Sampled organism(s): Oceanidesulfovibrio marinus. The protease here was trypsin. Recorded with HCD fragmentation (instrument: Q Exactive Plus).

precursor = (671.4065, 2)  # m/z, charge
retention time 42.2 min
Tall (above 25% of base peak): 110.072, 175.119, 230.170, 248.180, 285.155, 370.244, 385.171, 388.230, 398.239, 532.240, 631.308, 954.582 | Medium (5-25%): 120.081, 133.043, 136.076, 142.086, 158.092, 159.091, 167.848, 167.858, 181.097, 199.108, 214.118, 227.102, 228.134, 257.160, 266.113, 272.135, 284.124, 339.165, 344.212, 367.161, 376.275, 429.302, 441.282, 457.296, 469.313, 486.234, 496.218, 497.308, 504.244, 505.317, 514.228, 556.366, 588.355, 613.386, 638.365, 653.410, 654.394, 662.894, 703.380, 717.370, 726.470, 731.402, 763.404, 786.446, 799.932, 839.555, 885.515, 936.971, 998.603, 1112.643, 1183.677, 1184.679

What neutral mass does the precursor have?
1340.798 Da, from (m/z − 1.00728) × 2.

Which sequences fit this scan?
[TMT6plex]-NLVGIIDVNR (prob. 99%)

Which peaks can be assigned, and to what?
158.092 (y(1)-NH3), 175.119 (y(1)), 230.170 (cleaved tag), 272.135 (y(2)-NH3), 344.212 (b(1)), 388.230 (y(3)), 429.302 (a(2)), 457.296 (b(2)), 486.234 (y(4)-NH3), 556.366 (b(3)), 613.386 (b(4)), 662.894 (precursor-NH3²⁺), 726.470 (b(5)), 786.446 (y(7)), 839.555 (b(6)), 885.515 (y(8)), 954.582 (b(7)), 998.603 (y(9))

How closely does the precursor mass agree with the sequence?
The m/z should be 671.4062 in theory, so the error is +0.4 ppm.

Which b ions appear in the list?
b1, b2, b3, b4, b5, b6 and b7.

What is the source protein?
Transketolase (E8L03_20690, A0ABX6NNI3), residues 176 to 185; it is shared, with other genes numbering 1.

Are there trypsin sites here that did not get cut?
No.